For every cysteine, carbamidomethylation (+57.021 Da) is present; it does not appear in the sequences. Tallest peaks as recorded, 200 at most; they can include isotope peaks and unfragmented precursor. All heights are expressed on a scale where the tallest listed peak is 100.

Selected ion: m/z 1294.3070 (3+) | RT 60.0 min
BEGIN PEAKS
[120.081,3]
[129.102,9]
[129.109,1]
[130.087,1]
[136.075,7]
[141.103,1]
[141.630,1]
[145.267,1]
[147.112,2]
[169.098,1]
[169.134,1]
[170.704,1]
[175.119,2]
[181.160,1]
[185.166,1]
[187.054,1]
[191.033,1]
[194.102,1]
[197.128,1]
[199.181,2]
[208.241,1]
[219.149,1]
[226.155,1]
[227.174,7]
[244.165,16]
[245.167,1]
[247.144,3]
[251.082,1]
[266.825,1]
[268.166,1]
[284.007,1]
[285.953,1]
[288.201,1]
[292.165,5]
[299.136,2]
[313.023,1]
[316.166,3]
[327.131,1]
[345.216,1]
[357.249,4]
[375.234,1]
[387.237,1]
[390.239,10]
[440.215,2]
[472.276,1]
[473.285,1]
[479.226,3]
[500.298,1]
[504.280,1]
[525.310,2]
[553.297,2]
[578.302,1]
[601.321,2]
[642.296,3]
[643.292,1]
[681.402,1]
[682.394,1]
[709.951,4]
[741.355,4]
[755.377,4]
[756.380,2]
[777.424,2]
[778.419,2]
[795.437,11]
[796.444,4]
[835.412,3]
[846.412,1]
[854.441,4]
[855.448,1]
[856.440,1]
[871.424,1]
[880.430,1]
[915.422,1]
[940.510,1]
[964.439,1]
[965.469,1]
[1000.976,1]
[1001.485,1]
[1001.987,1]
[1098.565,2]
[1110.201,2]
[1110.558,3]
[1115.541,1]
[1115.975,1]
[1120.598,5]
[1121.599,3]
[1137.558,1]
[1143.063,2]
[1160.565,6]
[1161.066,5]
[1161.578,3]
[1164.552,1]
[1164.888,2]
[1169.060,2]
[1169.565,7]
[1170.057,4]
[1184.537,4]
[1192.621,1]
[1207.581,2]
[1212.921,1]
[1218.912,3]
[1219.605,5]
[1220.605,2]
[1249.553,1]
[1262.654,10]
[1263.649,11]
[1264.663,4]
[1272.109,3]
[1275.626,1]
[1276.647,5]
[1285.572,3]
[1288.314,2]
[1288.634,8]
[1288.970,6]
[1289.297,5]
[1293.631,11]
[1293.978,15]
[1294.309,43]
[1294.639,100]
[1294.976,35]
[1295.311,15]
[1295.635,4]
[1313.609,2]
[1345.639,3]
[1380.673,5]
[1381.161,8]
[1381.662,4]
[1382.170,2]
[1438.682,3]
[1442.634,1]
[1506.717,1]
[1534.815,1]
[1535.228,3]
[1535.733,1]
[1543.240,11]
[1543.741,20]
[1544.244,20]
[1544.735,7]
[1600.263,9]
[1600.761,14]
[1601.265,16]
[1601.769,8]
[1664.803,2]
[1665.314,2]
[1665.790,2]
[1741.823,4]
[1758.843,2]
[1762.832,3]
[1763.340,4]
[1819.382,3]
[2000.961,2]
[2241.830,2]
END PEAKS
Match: LLYYKNPLDAFEQGQVFLGNKEQGYEAYEDLPK isolated at M+1
Confidence: 35%
Runners-up: LLYYKNPLDAFEQ[Deamidated]GQVFLGNKEQGYEAYEDLPK - 35%; LLYYKNPLDAFEQGQVFLGNKEQ[Deamidated]GYEAYEDLPK - 15%; none of these - 15%
Protein match: Arf-GAP with dual PH domain-containing protein 2 (ADAP2, Q9NPF8)
Protein positions: 287-319
Protein's organism: Homo sapiens
Annotation under the best match:
- immonium F, 120.081
- y1-H2O+, 129.102
- y1-NH3+, 130.087
- immonium Y, 136.075
- y1+, 147.112
- a2+, 199.181
- y2-H2O+, 226.155
- b2+, 227.174
- y2+, 244.165
- y2+ isotope, 245.167
- y3+, 357.249
- b3+, 390.239
- internal-LYY, 440.215
- y4+, 472.276
- b4+, 553.297
- y5+, 601.321
- b5+, 681.402
- b6-H2O+, 777.424
- b6-NH3+, 778.419
- b6+, 795.437
- b6+ isotope, 796.444
- y7+, 835.412
- y17++, 1000.976
- y17++ isotope, 1001.485
- y17++ 2nd isotope, 1001.987
- b9+, 1120.598
- b9+ isotope, 1121.599
- y20++, 1143.063
- y10+, 1184.537
- p-NH3+++, 1288.314
- p+++, 1293.978
- p+++ isotope, 1294.309
- p+++ 2nd isotope, 1294.639
- p+++ 3rd isotope, 1294.976
- y24++, 1380.673
- y27++, 1543.240
- y27++ isotope, 1543.741
- y27++ 2nd isotope, 1544.244
- y27++ 3rd isotope, 1544.735
- y28++, 1600.263
- y28++ isotope, 1600.761
- y28++ 2nd isotope, 1601.265
- y28++ 3rd isotope, 1601.769
- y17+, 2000.961

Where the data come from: The specimen is from Homo sapiens. The peptides come from proteins digested with trypsin. Fragmentation = HCD.